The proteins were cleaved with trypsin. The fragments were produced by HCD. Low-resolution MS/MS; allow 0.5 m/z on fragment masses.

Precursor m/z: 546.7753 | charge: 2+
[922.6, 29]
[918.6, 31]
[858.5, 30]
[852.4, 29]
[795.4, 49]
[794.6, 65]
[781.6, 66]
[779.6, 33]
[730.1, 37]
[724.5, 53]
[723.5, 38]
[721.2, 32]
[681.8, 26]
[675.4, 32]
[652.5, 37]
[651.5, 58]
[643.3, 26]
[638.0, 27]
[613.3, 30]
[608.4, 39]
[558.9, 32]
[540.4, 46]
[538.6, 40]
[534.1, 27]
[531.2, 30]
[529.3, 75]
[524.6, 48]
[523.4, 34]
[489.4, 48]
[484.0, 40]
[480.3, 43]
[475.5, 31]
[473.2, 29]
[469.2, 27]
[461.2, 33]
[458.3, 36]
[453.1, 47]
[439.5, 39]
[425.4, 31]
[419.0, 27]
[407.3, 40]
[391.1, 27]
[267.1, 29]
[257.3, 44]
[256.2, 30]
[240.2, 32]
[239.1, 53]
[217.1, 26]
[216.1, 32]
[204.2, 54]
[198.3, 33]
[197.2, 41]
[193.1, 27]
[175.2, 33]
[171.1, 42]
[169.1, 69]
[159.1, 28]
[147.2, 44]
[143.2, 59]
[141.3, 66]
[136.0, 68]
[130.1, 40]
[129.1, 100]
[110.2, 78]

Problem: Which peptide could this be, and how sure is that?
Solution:
1) AVQAAYAGGER (prob. 99%)

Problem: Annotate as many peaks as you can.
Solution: 175.2 [y1], 489.4 [y5], 723.5 [y7], 794.6 [y8], 922.6 [y9], 171.1 [b2], 675.4 [b7], 918.6 [b10], 143.2 [a2], 136.0 [Y immonium]

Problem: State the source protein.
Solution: Pantothenate synthetase (panC, Q9RV66), residues 200 to 210.

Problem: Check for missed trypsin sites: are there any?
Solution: Zero.